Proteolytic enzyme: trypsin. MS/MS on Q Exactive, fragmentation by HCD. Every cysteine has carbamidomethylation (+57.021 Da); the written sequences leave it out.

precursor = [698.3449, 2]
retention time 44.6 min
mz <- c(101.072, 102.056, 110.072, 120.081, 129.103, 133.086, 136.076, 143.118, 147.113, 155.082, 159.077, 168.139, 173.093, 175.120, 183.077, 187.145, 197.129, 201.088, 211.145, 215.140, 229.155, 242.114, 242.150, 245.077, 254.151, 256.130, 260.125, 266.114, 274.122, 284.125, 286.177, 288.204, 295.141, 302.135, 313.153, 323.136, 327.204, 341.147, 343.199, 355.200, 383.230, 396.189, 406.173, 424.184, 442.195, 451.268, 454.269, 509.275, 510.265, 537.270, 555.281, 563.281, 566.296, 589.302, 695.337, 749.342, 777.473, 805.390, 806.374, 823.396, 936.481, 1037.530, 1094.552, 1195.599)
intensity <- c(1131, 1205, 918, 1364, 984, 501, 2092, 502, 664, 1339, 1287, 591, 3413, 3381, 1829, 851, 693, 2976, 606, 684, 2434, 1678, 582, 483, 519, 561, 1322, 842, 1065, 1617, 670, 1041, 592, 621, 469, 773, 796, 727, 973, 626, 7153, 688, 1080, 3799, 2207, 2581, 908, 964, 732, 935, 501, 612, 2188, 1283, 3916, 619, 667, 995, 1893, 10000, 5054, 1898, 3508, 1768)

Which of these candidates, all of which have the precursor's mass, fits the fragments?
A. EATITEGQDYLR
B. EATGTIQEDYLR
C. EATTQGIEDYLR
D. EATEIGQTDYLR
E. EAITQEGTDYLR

Option B: EATGTIQEDYLR. b and y ions with a match: 8 for A, 12 for B, 9 for C, 8 for D and 6 for E.

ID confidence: near certain, 99%
Annotation: y(1) at 175.12, y(2) at 288.20, y(3) at 451.27, y(4) at 566.30, y(5) at 695.34, y(6) at 823.40, y(7) at 936.48, y(8) at 1037.53, y(9) at 1094.55, y(10) at 1195.60, b(2) at 201.09, b(3) at 302.14, y(6)-H2O at 805.39, y(6)-NH3 at 806.37, y(8)-H2O++ at 510.27, y(10)-H2O++ at 589.30, b(2)-H2O at 183.08, b(3)-H2O at 284.13, b(4)-H2O at 341.15, b(5)-H2O at 442.20, b(6)-H2O at 555.28, a(1) at 102.06, a(2) at 173.09, int TG at 159.08, int TI-CO at 187.15, int TI-H2O at 197.13, int TI at 215.14, int TGT-H2O at 242.11, int IQ at 242.15, int ED at 245.08, int TGT at 260.13, int TIQ at 343.20, imm. Q at 101.07, imm. Y at 136.08